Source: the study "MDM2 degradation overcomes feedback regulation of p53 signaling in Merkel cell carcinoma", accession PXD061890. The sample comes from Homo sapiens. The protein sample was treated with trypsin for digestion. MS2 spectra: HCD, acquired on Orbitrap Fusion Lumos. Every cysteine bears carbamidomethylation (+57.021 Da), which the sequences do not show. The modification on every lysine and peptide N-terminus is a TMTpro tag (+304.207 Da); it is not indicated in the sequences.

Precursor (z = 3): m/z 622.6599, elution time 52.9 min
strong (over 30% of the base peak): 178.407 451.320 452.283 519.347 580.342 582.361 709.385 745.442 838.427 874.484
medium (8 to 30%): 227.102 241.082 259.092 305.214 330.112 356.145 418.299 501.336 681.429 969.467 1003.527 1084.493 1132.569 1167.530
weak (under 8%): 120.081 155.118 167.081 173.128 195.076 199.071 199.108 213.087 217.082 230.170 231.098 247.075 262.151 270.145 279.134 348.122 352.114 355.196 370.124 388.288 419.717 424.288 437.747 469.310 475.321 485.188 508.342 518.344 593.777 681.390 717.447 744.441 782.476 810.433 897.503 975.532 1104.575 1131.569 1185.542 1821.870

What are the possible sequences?
FQEEMDTVMK - near certain

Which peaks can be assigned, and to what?
582.361: y2
838.427: b4
451.320: y1
709.385: b3
452.283: b1
580.342: b2
241.082: internal EE-H2O
259.092: internal EE
1167.530: b7-H2O
1084.493: b6
330.112: internal MDT-H2O
681.429: y3
969.467: b5
305.214: intact tag
217.082: internal DT
810.433: a4
199.071: internal DT-H2O
247.075: internal MD
782.476: y4
1185.542: b7
231.098: internal EE-CO
348.122: internal MDT
897.503: y5
424.288: a1
120.081: imm. F
681.390: a3